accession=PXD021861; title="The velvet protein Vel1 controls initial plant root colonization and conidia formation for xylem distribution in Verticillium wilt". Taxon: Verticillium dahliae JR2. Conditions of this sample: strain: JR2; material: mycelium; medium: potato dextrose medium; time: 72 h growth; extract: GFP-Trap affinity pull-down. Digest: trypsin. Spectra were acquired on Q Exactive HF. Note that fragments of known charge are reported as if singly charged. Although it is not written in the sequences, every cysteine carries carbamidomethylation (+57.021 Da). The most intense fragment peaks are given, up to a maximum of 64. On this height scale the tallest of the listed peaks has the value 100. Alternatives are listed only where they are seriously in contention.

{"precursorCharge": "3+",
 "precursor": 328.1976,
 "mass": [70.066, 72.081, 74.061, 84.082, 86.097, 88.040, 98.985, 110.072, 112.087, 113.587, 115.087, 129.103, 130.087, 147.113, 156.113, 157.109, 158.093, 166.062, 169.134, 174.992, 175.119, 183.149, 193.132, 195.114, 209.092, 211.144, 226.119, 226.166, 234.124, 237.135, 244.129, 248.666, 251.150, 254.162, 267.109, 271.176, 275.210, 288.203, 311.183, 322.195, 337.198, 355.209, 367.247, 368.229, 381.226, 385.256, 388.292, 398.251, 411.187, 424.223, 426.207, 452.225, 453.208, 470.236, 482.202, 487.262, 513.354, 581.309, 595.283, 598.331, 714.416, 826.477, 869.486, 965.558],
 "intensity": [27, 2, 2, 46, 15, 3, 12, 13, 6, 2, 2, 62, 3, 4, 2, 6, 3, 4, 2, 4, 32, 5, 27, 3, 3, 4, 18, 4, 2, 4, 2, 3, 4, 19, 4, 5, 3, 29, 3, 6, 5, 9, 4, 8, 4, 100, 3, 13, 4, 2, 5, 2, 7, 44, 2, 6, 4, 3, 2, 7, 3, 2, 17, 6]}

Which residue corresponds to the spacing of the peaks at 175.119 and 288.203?
Delta = 113.084; match: leucine or isoleucine (L/I) (residue mass 113.084).

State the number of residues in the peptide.
Residues: 8.

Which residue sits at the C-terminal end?
That is arginine (R).

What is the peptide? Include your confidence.
1. RPTDKPLR (99%)

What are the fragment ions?
mz,ion
70.066,P immonium
74.061,T immonium
84.082,K-NH3 immonium
86.097,L/I immonium
88.040,D immonium
112.087,R-NH3 immonium
157.109,y1-H2O
158.093,y1-NH3
175.119,y1
183.149,internal PL-CO
193.132,y3^2
211.144,internal PL
226.166,a2
237.135,b2-NH3
244.129,internal DK
248.666,y4-NH3^2
254.162,b2
271.176,y2-NH3
288.203,y2
322.195,p-H2O^3
337.198,b3-H2O
355.209,b3
367.247,y3-H2O
368.229,y3-NH3
385.256,y3
452.225,b4-H2O
453.208,b4-NH3
470.236,b4
513.354,y4
581.309,b5-NH3
598.331,b5
826.477,y7

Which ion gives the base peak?
For m/z 385.256, the assignment is y3: the last 3 residues (PLR), charge 1+.